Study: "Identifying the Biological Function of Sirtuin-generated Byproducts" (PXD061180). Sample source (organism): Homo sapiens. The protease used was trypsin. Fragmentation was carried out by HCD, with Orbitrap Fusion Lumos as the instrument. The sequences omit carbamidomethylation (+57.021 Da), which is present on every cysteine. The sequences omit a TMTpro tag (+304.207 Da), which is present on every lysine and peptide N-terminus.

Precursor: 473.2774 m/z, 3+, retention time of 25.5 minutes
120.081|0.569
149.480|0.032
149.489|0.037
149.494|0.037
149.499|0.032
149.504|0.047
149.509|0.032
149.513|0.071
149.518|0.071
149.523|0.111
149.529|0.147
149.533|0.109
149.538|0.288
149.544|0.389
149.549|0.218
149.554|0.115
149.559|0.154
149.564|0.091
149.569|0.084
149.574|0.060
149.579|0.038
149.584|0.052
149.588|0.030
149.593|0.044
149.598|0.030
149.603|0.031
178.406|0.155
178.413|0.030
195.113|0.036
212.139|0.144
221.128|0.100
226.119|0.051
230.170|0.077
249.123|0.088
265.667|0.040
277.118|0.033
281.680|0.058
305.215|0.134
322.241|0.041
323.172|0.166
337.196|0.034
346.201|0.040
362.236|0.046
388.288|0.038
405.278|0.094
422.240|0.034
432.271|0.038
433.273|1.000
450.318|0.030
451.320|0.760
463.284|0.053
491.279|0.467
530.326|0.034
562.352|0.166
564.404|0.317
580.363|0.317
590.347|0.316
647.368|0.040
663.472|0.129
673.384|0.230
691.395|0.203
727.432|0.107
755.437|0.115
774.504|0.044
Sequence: GEVTFEK
Estimated probability: 99%
Elemental formula: C52[13C]14H106N10[15N]4O19
Theoretical neutral mass: 1416.8110 Da
Mass error: -0.4 ppm
Share of listed intensity explained: 39%
Backbone bonds with an ion: 6 of 6
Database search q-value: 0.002
Protein: Beta-adrenergic receptor kinase 1 (GRK2, P25098)
Residues whose order the peaks leave open: none
Fragment ions:
- 120.081: immonium F
- 281.680: y2-H2O++
- 305.215: intact tag
- 362.236: b1
- 451.320: y1
- 463.284: a2
- 491.279: b2
- 562.352: a3
- 580.363: y2
- 590.347: b3
- 673.384: b4-H2O
- 691.395: b4
- 727.432: y3